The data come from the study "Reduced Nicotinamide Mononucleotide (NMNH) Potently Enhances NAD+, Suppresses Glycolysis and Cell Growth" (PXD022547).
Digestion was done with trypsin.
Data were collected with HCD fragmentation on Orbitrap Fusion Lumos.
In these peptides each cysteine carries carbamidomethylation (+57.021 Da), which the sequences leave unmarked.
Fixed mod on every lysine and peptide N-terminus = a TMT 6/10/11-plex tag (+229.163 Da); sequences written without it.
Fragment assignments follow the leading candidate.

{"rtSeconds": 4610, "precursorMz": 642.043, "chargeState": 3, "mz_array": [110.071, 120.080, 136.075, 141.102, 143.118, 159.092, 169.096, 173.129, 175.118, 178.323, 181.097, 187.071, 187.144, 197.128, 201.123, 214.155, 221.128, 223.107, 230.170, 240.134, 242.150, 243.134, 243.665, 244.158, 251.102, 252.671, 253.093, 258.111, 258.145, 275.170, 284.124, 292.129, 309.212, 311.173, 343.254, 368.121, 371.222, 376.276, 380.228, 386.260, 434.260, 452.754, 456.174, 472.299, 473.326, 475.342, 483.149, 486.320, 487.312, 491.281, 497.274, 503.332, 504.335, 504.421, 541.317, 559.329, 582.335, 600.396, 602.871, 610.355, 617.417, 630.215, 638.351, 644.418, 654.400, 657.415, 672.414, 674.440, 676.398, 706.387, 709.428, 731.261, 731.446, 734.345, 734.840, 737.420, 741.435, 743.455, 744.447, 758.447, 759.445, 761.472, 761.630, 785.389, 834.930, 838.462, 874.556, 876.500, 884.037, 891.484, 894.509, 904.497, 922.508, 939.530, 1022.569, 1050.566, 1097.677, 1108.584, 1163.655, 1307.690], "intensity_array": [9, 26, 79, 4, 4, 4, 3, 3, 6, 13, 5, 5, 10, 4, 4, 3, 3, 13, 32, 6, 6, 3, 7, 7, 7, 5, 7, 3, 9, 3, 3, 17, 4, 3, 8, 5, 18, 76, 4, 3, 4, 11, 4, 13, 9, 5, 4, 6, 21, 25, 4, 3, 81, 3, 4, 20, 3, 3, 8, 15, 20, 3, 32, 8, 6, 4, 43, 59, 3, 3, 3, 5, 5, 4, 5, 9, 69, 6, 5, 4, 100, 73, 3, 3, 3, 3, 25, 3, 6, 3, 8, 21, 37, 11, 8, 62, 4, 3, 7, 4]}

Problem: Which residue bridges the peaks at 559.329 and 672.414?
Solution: Here the gap is 113.085, a match for leucine or isoleucine (L/I) with its residue mass of 113.084.

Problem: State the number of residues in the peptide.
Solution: Peptide length = 13 residues.

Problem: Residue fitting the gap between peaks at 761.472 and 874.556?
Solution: The distance between the peaks is 113.084, which fits the residue mass of leucine or isoleucine (L/I), 113.084.

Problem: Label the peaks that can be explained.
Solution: 376.276 y1 +K, 504.335 y2 +Q, 252.671 y2++, 617.417 y3 +L, 309.212 y3++, 674.440 y4 +G, 761.472 y5 +S, 874.556 y6 +L, 343.254 b1 +L, 472.299 b2 +E, 559.329 b3 +S, 672.414 b4 +L, 759.445 b5 +S, 922.508 b6 +Y, 1050.566 b7 +Q, 1163.655 b8 +L, 486.320 y2-H2O, 487.312 y2-NH3, 244.158 y2-NH3++, 600.396 y3-NH3, 657.415 y4-NH3, 743.455 y5-H2O, 744.447 y5-NH3, 541.317 b3-H2O, 654.400 b4-H2O, 741.435 b5-H2O, 904.497 b6-H2O, 644.418 a4, 731.446 a5, 894.509 a6, 1022.569 a7, 173.129 int SL-CO, 201.123 int SL, 214.155 int QL-CO, 223.107 int SY-CO, 240.134 int LSG-H2O, 242.150 int QL, 251.102 int SY, 258.145 int LSG, 292.129 int YQ, 136.075 immonium Y, 230.170 intact tag

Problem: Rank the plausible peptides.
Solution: LESLSYQLSGLQK [99%]

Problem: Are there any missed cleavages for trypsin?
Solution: Missed sites: 0.

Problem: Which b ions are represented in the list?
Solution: b1, b2, b3, b4, b5, b6, b7 and b8.